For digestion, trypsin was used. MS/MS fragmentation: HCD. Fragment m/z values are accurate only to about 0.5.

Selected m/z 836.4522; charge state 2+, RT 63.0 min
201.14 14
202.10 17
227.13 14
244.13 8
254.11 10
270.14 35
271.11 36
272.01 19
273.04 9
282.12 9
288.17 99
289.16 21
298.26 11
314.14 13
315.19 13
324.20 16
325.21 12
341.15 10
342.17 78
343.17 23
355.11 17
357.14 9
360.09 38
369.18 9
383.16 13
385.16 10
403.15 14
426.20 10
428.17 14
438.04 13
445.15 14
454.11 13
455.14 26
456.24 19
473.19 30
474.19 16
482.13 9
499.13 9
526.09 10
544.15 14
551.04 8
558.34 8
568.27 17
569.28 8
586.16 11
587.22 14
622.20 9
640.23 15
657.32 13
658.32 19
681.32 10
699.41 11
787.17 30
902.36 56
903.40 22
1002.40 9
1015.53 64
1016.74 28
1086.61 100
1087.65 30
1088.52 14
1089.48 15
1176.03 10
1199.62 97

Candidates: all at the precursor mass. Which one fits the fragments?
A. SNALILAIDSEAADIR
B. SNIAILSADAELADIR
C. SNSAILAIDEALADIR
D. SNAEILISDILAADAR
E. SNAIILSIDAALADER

C - SNSAILAIDEALADIR.

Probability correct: 99%
Assigned peaks: {"288.17": "y2 +IR", "403.15": "y3 +D", "474.19": "y4 +A", "587.22": "y5 +L", "658.32": "y6 +A", "902.36": "y8 +DE", "1015.53": "y9 +I", "1086.61": "y10 +A", "1199.62": "y11 +L", "202.10": "b2 +SN", "360.09": "b4 +SA", "473.19": "b5 +I", "586.16": "b6 +L", "657.32": "b7 +A", "270.14": "y2-H2O", "385.16": "y3-H2O", "271.11": "b3-H2O", "342.17": "b4-H2O", "455.14": "b5-H2O", "568.27": "b6-H2O", "640.23": "b7-NH3", "445.15": "a5", "558.34": "a6", "903.40": "y8 isotope", "1087.65": "y10 isotope"}